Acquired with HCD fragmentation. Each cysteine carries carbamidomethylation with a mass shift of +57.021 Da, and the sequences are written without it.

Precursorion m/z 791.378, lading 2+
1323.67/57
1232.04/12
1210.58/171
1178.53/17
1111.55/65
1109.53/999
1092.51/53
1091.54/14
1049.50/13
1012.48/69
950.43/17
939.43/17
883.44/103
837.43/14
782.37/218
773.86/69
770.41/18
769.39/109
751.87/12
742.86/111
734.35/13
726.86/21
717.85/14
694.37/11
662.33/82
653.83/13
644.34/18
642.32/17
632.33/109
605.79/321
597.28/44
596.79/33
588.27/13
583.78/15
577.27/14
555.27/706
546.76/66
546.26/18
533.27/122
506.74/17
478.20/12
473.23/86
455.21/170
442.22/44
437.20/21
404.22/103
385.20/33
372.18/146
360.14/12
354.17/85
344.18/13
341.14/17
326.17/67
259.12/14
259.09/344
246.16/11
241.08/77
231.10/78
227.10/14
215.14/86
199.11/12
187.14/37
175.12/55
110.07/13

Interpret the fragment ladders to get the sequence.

The precursor m/z of 791.378 at charge 2+ translates to a neutral mass of 1580.741 Da.

y ladder, starting at 19.018 for water plus a proton, read from the C-terminus:
y1 175.12: +156.10 = R
y2 246.16: +71.04 = A
y4 404.22: +158.06 = maybe A + S, or G + T; order not shown
y5 533.27: +129.05 = E
y6 632.33: +99.06 = V
y7 769.39: +137.06 = H
y8 883.44: +114.05 = N
y9 1012.48: +129.04 = E
y10 1109.53: +97.05 = P
y11 1210.58: +101.05 = T
y12 1323.67: +113.09 = L/I
Intact peptide (MH+) less the final y ion: 258.08 = tentatively E + E

b ladder, starting at 1.007 for a proton, read from the N-terminus:
b2 259.09: +258.08 = tentatively E + E
b3 372.18: +113.09 = L/I
b4 473.23: +101.05 = T
b(n) 950.43: +477.20 = an unread stretch
b(n) 1049.50: +99.07 = V
b(n) 1178.53: +129.03 = E

Partial sequence: [258.08 Da]LTPENHVE[158.06 Da]AR. Mass does not tell L from I, so L stands for either.

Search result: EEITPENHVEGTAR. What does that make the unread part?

258.08 Da is EE, whose residues add up to 258.085.
158.06 Da is GT, whose residues add up to 158.069.
Peptide mass: 1580.743 Da (calculated).

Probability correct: 99%
Peak assignments:
1109.53	y10
555.27	y10++
259.09	b2
605.79	y11++
782.37	precursor-H2O++
1210.58	y11
455.21	b4-H2O
372.18	b3
533.27	y5
632.33	y6
769.39	y7
404.22	y4
883.44	y8
473.23	b4
215.14	int(IT)
354.17	b3-H2O
662.33	y12++
231.10	a2
241.08	b2-H2O
1012.48	y9
546.76	y10-NH3++
1323.67	y12
175.12	y1
1092.51	y10-NH3
442.22	y8++
597.28	y11-NH3++
187.14	int(IT-CO)
596.79	y11-H2O++
385.20	y7++
726.86	y13++
546.26	y10-H2O++
341.14	int(PEN)
950.43	b8
1178.53	b10
506.74	y9++
227.10	int(PE)
577.27	int(PENHV)
717.85	y13-H2O++
1091.54	y10-H2O
1049.50	b9
110.07	imm(H)
344.18	a3
653.83	y12-NH3++
199.11	int(TP)
478.20	int(PENH)
246.16	y2